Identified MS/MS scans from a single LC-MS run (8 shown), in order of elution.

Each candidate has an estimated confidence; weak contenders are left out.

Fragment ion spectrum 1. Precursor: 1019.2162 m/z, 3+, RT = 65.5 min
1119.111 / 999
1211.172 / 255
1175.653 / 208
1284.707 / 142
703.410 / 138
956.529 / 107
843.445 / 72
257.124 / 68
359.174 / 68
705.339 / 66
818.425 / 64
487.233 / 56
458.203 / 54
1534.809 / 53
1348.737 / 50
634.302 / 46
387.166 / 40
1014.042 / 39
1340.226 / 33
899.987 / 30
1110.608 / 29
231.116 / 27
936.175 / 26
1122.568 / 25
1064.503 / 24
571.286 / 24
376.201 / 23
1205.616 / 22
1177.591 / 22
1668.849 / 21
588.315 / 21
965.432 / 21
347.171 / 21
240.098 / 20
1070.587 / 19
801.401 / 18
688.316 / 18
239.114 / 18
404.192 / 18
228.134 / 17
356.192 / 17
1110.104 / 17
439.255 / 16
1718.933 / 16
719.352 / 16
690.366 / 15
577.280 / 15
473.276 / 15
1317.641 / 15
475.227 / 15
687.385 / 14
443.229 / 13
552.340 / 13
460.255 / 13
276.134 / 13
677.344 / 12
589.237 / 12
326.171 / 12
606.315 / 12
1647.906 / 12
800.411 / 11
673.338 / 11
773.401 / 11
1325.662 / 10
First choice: MVQQFALPIDIIPAETIRAEDGLALSSR isolated at M+1
Match probability: 0.90
Also possible: -
Chemical formula: C135H224N36O42S
Theoretical neutral mass: 3053.6220 Da
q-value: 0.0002
Organism: Cupriavidus necator
Measured neutral mass: 3054.627 Da (M+1 peak)
Assigned peaks: internal-VQ at 228.13, b2 at 231.12, internal-QQ at 257.12, internal-QF at 276.13, internal-PID at 326.17, internal-QFA at 347.17, internal-VQQ at 356.19, b3 at 359.17, internal-QQF at 404.19, internal-LPID at 439.26, internal-QFAL at 460.26, internal-QQFA at 475.23, b4 at 487.23, internal-PIDII at 552.34, b5 at 634.30, a6 at 677.34, b6-17 at 688.32, y7 at 703.41, b6 at 705.34, b7-18 at 800.41, b7-17 at 801.40, b7 at 818.43, y16(2+) at 843.45, y17(2+) at 899.99, y18(2+) at 956.53, y19(2+) at 1014.04, y20(2+) at 1070.59, b20-18(2+) at 1110.10, b20-18(2+) M+1 at 1110.61, b20(2+) at 1119.11, y22(2+) at 1175.65, y23(2+) at 1211.17, y24(2+) at 1284.71, y25-17(2+) at 1340.23, y25(2+) at 1348.74, y16-17 at 1668.85

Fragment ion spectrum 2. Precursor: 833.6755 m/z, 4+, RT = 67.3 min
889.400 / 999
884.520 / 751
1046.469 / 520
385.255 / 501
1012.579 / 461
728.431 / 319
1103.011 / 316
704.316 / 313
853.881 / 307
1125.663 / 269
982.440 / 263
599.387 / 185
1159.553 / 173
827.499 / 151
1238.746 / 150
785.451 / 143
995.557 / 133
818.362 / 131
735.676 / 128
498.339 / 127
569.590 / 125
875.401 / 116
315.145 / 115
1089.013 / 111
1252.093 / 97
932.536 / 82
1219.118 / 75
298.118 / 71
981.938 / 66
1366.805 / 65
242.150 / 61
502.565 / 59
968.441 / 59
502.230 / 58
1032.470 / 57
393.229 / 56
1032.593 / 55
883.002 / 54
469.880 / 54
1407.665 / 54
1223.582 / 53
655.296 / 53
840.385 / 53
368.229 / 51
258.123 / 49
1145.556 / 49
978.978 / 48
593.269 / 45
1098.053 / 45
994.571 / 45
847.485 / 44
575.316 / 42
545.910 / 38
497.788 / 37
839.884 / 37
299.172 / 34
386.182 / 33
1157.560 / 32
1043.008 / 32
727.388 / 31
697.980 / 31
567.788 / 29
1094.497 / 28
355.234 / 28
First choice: REGLRDFGAC[Carbamidomethyl]MNPMAAWQLLQGVETLPLR isolated at M+2
Match probability: 0.99
Also possible: -
Chemical formula: C145H233N43O41S3
Theoretical neutral mass: 3328.6631 Da
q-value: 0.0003
Organism: Cupriavidus necator
Measured neutral mass: 3330.673 Da (M+2 peak)
Assigned peaks: internal-QL at 242.15, internal-AW at 258.12, internal-LQG at 299.17, internal-WQ at 315.15, internal-QLL at 355.23, y3-17 at 368.23, y3 at 385.26, internal-AWQ at 386.18, b12(3+) at 469.88, y9-18(2+) at 497.79, y4 at 498.34, b13(3+) at 502.23, b13(3+) M+1 at 502.57, b14(3+) at 545.91, b15(3+) at 569.59, b16(3+) at 593.27, y5 at 599.39, b17(3+) at 655.30, b18(3+) at 697.98, b12(2+) at 704.32, b6 at 727.39, y6 at 728.43, b19(3+) at 735.68, b14(2+) at 818.36, y7 at 827.50, b15(2+) at 853.88, y8 at 884.52, b16(2+) at 889.40, b17(2+) at 982.44, y9-18 at 994.57, y9-17 at 995.56, y9 at 1012.58, b18(2+) at 1046.47, b19-17(2+) at 1094.50, b19(2+) at 1103.01, y10 at 1125.66, b20(2+) at 1159.55, b21(2+) at 1223.58, y11 at 1238.75, b22(2+) at 1252.09, y12 at 1366.81, b25-18(2+) at 1407.67

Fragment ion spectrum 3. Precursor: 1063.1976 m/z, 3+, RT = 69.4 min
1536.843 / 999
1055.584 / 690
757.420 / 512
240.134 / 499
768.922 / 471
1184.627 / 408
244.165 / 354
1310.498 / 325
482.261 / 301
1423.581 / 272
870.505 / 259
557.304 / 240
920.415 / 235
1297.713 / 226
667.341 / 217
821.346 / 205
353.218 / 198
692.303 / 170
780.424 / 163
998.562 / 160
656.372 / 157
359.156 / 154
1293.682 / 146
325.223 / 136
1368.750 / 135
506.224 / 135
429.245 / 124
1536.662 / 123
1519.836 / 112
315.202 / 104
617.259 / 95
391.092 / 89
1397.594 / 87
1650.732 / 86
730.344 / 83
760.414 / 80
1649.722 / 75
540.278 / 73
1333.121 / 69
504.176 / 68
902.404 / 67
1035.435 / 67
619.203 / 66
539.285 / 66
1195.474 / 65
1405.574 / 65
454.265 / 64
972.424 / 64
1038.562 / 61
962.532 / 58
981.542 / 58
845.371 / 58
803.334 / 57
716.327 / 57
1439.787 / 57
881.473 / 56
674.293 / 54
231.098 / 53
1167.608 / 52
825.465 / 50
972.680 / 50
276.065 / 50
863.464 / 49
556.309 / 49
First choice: TEQFWEVDC[Carbamidomethyl]DILIPAALEGQITVQNAPK isolated at M+2
Match probability: 0.99
Also possible: -
Chemical formula: C142H221N35O46S
Theoretical neutral mass: 3184.5751 Da
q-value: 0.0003
Organism: Cupriavidus necator
Measured neutral mass: 3186.571 Da (M+2 peak)
Assigned peaks: b2 at 231.10, internal-PAA at 240.13, y2 at 244.17, internal-DC[Carbamidomethyl] at 276.07, y3 at 315.20, internal-IPAA at 353.22, b3 at 359.16, internal-DC[Carbamidomethyl]D at 391.09, y4 at 429.25, internal-PAALE at 482.26, internal-EVDC[Carbamidomethyl] at 504.18, b4 at 506.22, internal-PAALEG at 539.29, y5-17 at 540.28, y5 at 557.30, y6 at 656.37, b5-18 at 674.29, b5 at 692.30, y7 at 757.42, y15-17(2+) at 760.41, y15(2+) at 768.92, b6-18 at 803.33, b6 at 821.35, y16(2+) at 825.47, y8 at 870.51, b7-18 at 902.40, b7 at 920.42, y9-17 at 981.54, y9 at 998.56, b8 at 1035.44, y10-17 at 1038.56, y10 at 1055.58, y11-17 at 1167.61, y11 at 1184.63, b9 at 1195.47, y12 at 1297.71, b10 at 1310.50, y13 at 1368.75, b11-18 at 1405.57, b11 at 1423.58, y14 at 1439.79, b12 at 1536.66, y15 at 1536.84

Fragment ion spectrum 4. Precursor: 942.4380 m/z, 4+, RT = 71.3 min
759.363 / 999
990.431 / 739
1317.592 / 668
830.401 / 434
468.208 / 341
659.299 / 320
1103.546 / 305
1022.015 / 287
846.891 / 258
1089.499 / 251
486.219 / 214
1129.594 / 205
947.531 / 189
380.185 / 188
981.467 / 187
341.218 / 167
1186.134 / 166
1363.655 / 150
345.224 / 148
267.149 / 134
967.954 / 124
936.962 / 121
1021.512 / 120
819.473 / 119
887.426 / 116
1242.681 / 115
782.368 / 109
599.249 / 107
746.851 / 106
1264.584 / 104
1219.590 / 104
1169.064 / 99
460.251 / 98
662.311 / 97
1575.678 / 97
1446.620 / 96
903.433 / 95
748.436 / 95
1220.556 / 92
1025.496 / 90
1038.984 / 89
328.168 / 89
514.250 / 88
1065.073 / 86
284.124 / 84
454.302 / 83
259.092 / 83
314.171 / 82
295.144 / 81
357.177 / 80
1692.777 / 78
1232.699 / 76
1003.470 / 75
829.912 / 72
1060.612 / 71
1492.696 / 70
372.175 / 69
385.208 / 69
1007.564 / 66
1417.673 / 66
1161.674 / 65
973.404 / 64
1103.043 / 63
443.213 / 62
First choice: FFSADGDKLPDAVEAEIEAAIEEPMVC[Carbamidomethyl]APSDDLGR isolated at M+2
Match probability: 0.99
Also possible: -
Chemical formula: C162H250N40O59S2
Theoretical neutral mass: 3763.7233 Da
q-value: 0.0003
Organism: Cupriavidus necator
Measured neutral mass: 3765.723 Da (M+2 peak)
Assigned peaks: internal-EE at 259.09, a2 at 267.15, internal-PDA at 284.12, b2 at 295.14, internal-AEI at 314.17, internal-PMV at 328.17, y3 at 345.22, internal-EIE at 372.18, y7(2+) at 380.19, internal-IEAA at 385.21, internal-EAEI at 443.21, y4 at 460.25, y12(2+) at 659.30, y6 at 662.31, b14(2+) at 746.85, y7 at 759.36, b15(2+) at 782.37, y8 at 830.40, b16(2+) at 846.89, b17(2+) at 903.43, b18(2+) at 967.95, y9-17 at 973.40, b9 at 981.47, y9 at 990.43, b19(2+) at 1003.47, b20(2+) at 1038.98, y10 at 1089.50, b12 at 1264.58, y12 at 1317.59, b13 at 1363.66, b14 at 1492.70, y14 at 1575.68, b16 at 1692.78

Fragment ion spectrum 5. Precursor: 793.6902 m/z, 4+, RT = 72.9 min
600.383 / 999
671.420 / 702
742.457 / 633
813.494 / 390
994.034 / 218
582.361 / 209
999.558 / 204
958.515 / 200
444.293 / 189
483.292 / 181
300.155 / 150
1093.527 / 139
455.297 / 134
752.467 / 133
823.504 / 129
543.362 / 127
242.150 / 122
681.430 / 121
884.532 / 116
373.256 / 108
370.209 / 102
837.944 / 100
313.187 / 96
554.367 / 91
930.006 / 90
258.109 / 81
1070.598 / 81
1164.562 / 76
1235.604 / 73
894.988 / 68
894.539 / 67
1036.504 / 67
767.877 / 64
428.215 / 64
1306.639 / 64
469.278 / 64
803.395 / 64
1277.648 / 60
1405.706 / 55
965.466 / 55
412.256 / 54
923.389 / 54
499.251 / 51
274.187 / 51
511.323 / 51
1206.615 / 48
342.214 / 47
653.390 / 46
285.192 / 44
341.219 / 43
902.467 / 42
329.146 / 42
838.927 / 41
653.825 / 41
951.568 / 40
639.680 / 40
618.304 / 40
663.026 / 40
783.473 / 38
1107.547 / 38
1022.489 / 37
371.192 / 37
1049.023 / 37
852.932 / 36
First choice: AGIAGLVVAAAGN[Deamidated]GSVHEVLAGALADAAAAGVAVVR isolated at M+2
Match probability: 0.90
Also possible: -
Chemical formula: C138H233N41O44
Theoretical neutral mass: 3168.7255 Da
Measured neutral mass: 3170.732 Da (M+2 peak)
Assigned peaks: b3 at 242.15, internal-ADA at 258.11, y2 at 274.19, a4 at 285.19, internal-LAD at 300.16, b4 at 313.19, internal-ADAA at 329.15, internal-AGLV at 341.22, a5 at 342.21, b5 at 370.21, internal-ALAD at 371.19, y3 at 373.26, y4 at 444.29, a6 at 455.30, b6 at 483.29, y5 at 543.36, a7 at 554.37, b7 at 582.36, y6 at 600.38, y7 at 671.42, b8 at 681.43, y8 at 742.46, b9 at 752.47, y9 at 813.49, b10 at 823.50, b19(2+) at 837.94, y10 at 884.53, b11 at 894.54, b21(2+) at 930.01, b12 at 951.57, b22(2+) at 958.52, b23(2+) at 994.03, y11 at 999.56, y12 at 1070.60

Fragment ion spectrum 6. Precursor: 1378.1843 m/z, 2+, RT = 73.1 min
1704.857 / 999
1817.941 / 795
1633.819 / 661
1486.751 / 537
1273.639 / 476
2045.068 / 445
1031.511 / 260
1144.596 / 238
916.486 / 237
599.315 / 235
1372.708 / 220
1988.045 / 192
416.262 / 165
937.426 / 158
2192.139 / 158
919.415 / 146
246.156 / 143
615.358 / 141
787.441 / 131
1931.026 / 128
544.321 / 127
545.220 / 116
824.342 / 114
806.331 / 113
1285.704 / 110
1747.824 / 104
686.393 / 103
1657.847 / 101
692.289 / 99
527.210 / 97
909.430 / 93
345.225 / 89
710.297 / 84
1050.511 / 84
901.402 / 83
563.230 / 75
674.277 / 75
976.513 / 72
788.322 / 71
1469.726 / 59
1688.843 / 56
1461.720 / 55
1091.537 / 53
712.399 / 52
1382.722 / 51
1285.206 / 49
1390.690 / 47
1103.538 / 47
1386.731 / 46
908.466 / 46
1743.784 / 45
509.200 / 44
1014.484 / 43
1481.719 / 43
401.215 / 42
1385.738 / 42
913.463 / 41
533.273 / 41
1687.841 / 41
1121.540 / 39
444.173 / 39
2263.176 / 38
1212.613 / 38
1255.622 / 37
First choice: TDSTSAFGGIIAFNVELDETAAQAVAR isolated at M+1
Match probability: 0.99
Also possible: -
Chemical formula: C119H188N32O43
Theoretical neutral mass: 2753.3508 Da
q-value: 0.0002
Organism: Cupriavidus necator
Measured neutral mass: 2754.354 Da (M+1 peak)
Assigned peaks: y2 at 246.16, y3 at 345.23, y4 at 416.26, y5 at 544.32, b6-18 at 545.22, b6 at 563.23, y6 at 615.36, y7 at 686.39, b7-18 at 692.29, b7 at 710.30, y8 at 787.44, b9-18 at 806.33, b9 at 824.34, a10 at 909.43, y9 at 916.49, b10-18 at 919.42, b10 at 937.43, y10-17 at 1014.48, y10 at 1031.51, b11 at 1050.51, b12-18 at 1103.54, b12 at 1121.54, y11 at 1144.60, y12-18 at 1255.62, y12 at 1273.64, y13 at 1372.71, y14-17 at 1469.73, b15 at 1481.72, y14 at 1486.75, y15 at 1633.82, y16-17 at 1687.84, y16-17 M+1 at 1688.84, y16 at 1704.86, y17 at 1817.94, y18 at 1931.03, y19 at 1988.05, y20 at 2045.07, y21 at 2192.14, y22 at 2263.18

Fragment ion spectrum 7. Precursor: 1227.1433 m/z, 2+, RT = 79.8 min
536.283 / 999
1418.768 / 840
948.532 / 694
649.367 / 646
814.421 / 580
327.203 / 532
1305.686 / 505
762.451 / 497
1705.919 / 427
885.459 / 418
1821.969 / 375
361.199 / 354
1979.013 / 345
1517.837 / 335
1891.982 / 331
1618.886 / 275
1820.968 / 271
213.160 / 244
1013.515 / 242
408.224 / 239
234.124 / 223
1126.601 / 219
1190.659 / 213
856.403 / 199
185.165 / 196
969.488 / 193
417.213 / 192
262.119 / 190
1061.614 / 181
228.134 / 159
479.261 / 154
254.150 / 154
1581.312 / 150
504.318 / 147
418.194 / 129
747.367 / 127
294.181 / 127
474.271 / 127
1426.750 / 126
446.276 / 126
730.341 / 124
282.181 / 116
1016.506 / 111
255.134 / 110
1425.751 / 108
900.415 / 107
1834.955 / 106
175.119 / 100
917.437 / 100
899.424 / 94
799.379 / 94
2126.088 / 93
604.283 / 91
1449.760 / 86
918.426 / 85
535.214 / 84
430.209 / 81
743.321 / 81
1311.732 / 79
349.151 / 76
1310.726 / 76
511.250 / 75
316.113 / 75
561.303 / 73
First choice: VLNFSGESTVLDEIWLLGANFK isolated at M+1
Match probability: 0.99
Also possible: -
Chemical formula: C114H174N26O34
Theoretical neutral mass: 2451.2686 Da
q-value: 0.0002
Organism: Cupriavidus necator
Measured neutral mass: 2452.272 Da (M+1 peak)
Assigned peaks: a2 at 185.17, b2 at 213.16, internal-LN at 228.13, internal-NF-28 at 234.12, internal-NF at 262.12, y2 at 294.18, b3 at 327.20, internal-NFS at 349.15, y3 at 408.22, a4 at 446.28, b4 at 474.27, y4 at 479.26, y5 at 536.28, b5 at 561.30, y6 at 649.37, b7-17 at 730.34, b7 at 747.37, y7 at 762.45, b9-18 at 917.44, b9-17 at 918.43, y8 at 948.53, b10-18 at 1016.51, y9 at 1061.61, y10 at 1190.66, y11 at 1305.69, y12 at 1418.77, y13 at 1517.84, y14 at 1618.89, y15 at 1705.92, y16 at 1834.96, y17 at 1891.98, y18 at 1979.01, y19 at 2126.09

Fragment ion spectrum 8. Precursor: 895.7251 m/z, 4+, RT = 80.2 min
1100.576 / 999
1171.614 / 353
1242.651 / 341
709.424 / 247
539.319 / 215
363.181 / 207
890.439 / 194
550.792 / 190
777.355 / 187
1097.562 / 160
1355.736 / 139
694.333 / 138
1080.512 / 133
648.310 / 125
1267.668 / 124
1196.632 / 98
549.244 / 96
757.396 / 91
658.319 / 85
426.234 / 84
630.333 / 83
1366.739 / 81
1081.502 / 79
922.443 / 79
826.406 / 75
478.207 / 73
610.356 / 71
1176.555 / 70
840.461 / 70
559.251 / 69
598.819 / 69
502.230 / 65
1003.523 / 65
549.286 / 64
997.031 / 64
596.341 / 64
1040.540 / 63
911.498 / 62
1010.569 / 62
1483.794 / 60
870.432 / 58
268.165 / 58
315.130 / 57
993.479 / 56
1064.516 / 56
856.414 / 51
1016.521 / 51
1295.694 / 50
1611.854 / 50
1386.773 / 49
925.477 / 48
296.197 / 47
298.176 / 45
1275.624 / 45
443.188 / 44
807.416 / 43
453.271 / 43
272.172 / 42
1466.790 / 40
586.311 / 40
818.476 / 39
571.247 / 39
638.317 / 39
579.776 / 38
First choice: AVPVTQLPGFAEGVVSVQDAGAQLAAPLLEVADGMR isolated at M+3
Match probability: 0.98
Also possible: -
Chemical formula: C158H258N42O50S
Theoretical neutral mass: 3575.8658 Da
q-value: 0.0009
Organism: Cupriavidus necator
Measured neutral mass: 3578.871 Da (M+3 peak)
Assigned peaks: b3 at 268.17, internal-VPV at 296.20, internal-PVT at 298.18, internal-QDA at 315.13, y3 at 363.18, internal-PVTQ at 426.23, internal-PLLE at 453.27, y4 at 478.21, internal-PGFAE at 502.23, internal-PVTQL at 539.32, y5 at 549.24, y10(2+) at 550.79, internal-PGFAEG at 559.25, y11(2+) at 586.31, b6 at 596.34, y6 at 648.31, b7 at 709.42, y7 at 777.36, y8 at 890.44, y9 at 1003.52, b10 at 1010.57, y22-17(2+) at 1097.56, y10 at 1100.58, y11 at 1171.61, y12 at 1242.65, b13 at 1267.67, y13 at 1355.74, b14 at 1366.74, y14 at 1483.79, y16 at 1611.85

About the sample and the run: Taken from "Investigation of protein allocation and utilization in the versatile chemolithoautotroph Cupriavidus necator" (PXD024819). The sample originates from Cupriavidus necator H16. Sample conditions: strain: H16 (DSM 428); genome: GCA_000009285.2; material: whole cells; setting: chemostat steady state; medium: minimal medium, ammonium limitation (fructose carbon source); dilution rate: 0.20 per hour. Proteolytic enzyme: trypsin. Setup: Q Exactive HF, HCD.